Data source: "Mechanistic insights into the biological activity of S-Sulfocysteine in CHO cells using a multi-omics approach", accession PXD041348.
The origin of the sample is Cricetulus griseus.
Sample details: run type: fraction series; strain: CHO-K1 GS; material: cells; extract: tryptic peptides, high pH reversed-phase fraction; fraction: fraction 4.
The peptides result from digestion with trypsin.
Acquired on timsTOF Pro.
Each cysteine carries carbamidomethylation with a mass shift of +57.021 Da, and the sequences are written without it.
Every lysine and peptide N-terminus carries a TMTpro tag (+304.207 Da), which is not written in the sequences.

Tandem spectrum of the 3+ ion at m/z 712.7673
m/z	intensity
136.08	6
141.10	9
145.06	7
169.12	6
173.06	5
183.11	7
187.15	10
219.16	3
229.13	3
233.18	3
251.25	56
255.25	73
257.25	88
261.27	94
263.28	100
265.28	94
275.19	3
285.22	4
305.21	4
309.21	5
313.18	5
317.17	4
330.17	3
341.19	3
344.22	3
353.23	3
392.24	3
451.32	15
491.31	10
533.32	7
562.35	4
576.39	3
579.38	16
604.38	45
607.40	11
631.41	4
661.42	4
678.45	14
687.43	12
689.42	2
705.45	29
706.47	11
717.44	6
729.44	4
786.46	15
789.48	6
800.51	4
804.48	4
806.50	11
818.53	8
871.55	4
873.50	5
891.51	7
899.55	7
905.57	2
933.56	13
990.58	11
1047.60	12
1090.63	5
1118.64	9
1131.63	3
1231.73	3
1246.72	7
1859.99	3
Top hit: SVITLDGGALVQVQK, probability 0.99
PTMs: only the fixed ones
Molecular formula: C83[13C]14H168N20[15N]4O28
Monoisotopic mass: 2135.2811 Da
Error: -0.5 ppm
Backbone bonds with an ion: 13 of 14
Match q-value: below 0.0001
Protein's organism: Cricetulus griseus
Residues the ladder does not order: I3-T4
Interpreted peaks:
136.08	6	?
141.10	9	?
145.06	7	?
169.12	6	?
173.06	5	?
183.11	7	?
187.15	10	?
219.16	3	?
229.13	3	?
233.18	3	?
251.25	56	?
255.25	73	?
257.25	88	?
261.27	94	?
263.28	100	?
265.28	94	?
275.19	3	?
285.22	4	?
305.21	4	whole tag
309.21	5	?
313.18	5	?
317.17	4	?
330.17	3	internal-TLD
341.19	3	?
344.22	3	?
353.23	3	?
392.24	3	b1
451.32	15	y1
491.31	10	b2
533.32	7	?
562.35	4	y2-NH3
576.39	3	?
579.38	16	y2
604.38	45	?
607.40	11	?
631.41	4	?
661.42	4	y3-NH3
678.45	14	y3
687.43	12	b4-H2O
689.42	2	?
705.45	29	b4
706.47	11	?
717.44	6	?
729.44	4	?
786.46	15	?
789.48	6	y4-NH3
800.51	4	b5-H2O
804.48	4	?
806.50	11	y4
818.53	8	b5
871.55	4	?
873.50	5	?
891.51	7	?
899.55	7	?
905.57	2	y5
933.56	13	b6
990.58	11	b7
1047.60	12	b8
1090.63	5	?
1118.64	9	b9
1131.63	3	?
1231.73	3	?
1246.72	7	?
1859.99	3	?
Probably mixed in: VEPVGLMTGSGVVGVK, 3+, precursor 713.09. Ions: 533.32 = b2, 607.40 = y3, 729.44 = b4, 786.46 = b5, 899.55 = b6, 1131.63 = b8